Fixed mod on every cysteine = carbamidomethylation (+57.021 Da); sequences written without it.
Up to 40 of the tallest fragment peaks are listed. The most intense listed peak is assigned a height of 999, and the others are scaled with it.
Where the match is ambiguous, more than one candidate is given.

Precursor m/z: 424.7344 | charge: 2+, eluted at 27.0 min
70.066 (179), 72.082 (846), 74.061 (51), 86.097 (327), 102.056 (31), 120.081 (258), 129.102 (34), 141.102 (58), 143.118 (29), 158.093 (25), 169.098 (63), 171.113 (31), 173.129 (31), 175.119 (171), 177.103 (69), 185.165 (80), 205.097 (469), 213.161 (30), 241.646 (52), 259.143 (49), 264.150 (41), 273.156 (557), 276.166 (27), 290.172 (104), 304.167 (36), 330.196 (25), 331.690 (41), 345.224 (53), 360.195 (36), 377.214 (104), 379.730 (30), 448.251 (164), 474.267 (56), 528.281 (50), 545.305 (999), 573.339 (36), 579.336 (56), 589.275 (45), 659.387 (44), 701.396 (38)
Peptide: FGVPATTR
Posterior probability: 99%
PTMs: none
Precursor error: -1.1 ppm
Matched intensity: 78%
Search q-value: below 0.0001
Protein match: Cysteine desulfurase (csdB, Q0RH33)
Taxon: Frankia alni
Precursor neutral mass: 847.454 Da
What each peak is:
70.066 → immonium P
72.082 → immonium V
74.061 → immonium T
120.081 → immonium F
141.102 → PA-CO internal
158.093 → y1-NH3
169.098 → PA internal
175.119 → y1
177.103 → a2
205.097 → b2
259.143 → y2-NH3
264.150 → y5-H2O 2+
273.156 → y5 2+
276.166 → y2
304.167 → b3
377.214 → y3
448.251 → y4
528.281 → y5-NH3
545.305 → y5
701.396 → y7

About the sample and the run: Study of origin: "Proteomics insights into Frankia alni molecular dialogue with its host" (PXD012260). The biological source of the sample is Frankia alni ACN14a. The sample: strain: ACN14a. Proteins were digested with trypsin. The measurements were made on Q Exactive.